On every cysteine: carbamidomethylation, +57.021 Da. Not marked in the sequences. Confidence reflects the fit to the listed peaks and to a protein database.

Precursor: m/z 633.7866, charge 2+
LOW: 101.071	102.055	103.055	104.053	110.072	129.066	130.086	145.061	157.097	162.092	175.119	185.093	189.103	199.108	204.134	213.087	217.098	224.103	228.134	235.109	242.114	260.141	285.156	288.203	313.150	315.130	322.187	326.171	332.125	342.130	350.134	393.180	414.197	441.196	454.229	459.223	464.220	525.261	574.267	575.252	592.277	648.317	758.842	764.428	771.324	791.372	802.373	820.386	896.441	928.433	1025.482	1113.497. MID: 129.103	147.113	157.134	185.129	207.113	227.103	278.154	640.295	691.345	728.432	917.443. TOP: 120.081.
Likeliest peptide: FSDPEVQADMK
Probability: 0.99
Monoisotopic mass: 1265.5598 Da
Precursor mass error: -0.9 ppm
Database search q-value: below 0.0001
Protein: Heat shock 70 kDa protein (hsps-1, Q01233)
Measured neutral mass: 1265.559 Da
Fragment assignments: immonium Q (101.071) | immonium E (102.055) | immonium M (104.053) | immonium F (120.081) | y1-H2O (129.103) | y1-NH3 (130.086) | y1 (147.113) | internal DP-CO (185.093) | internal PE-CO (199.108) | a2 (207.113) | internal DP (213.087) | b2-H2O (217.098) | internal PE (227.103) | internal VQ (228.134) | b2 (235.109) | y2-H2O (260.141) | y2 (278.154) | internal QAD (315.130) | internal PEV (326.171) | b3-H2O (332.125) | internal DPE (342.130) | b3 (350.134) | y3 (393.180) | internal VQAD (414.197) | internal DPEV (441.196) | internal PEVQ (454.229) | y8(2+) (459.223) | y4 (464.220) | y5-H2O (574.267) | y5-NH3 (575.252) | y5 (592.277) | internal PEVQAD (640.295) | y6 (691.345) | y7-H2O (802.373) | y7 (820.386) | y8 (917.443)

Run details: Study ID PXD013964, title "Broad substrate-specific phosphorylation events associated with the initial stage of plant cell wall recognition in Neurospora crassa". Species of origin: Neurospora crassa. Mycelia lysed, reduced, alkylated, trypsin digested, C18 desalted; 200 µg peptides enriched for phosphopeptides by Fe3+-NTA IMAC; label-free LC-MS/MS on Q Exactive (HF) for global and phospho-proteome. Sample conditions: strain: FGSC 2489; genotype: wild type; medium: Vogel's salts, pre-grown on 2% sucrose; treatment: D-galacturonic acid + L-rhamnose; dose: 1 mM each; time: 2 minute. Proteins were digested with trypsin.